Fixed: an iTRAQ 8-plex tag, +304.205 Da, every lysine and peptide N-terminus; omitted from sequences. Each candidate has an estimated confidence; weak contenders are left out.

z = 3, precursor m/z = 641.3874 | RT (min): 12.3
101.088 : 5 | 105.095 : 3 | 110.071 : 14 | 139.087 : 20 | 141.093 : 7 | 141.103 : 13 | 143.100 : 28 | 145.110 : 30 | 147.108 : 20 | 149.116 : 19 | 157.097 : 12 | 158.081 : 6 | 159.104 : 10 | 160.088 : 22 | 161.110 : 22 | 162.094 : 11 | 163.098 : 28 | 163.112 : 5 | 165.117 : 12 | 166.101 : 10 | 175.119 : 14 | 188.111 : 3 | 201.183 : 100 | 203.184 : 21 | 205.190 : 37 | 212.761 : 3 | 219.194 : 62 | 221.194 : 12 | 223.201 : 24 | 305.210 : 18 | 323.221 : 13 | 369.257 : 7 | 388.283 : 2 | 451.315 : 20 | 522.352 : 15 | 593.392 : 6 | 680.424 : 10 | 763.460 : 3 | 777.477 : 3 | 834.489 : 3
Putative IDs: {"KLSSAM(+15.99)SAAK": 0.90}
Modifications: oxidation on M6; Formula: C62[13C]21H148N21[15N]3O24S; Calculated monoisotopic mass: 1921.1435 Da; Precursor mass error: -1.6 ppm
Peak assignments: 451.315 is y1, 522.352 is y2, 593.392 is y3, 680.424 is y4, 369.257 is b1^2, 763.460 is y5-CH4SO, 834.489 is y6-CH4SO, 305.210 is whole tag

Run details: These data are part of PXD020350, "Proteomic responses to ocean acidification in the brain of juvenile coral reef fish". Species sampled: Acanthochromis polyacanthus. Sample details: material: whole brain; time: juvenile, 5 weeks old; extract: protein, tryptic peptides, SCX fractionated; mixed channels: control and elevated CO2 (short-term, long-term, inter-generational) for sensitive and tolerant parental phenotypes. Peptides were produced with trypsin as the protease. Source instrument: Q Exactive HF.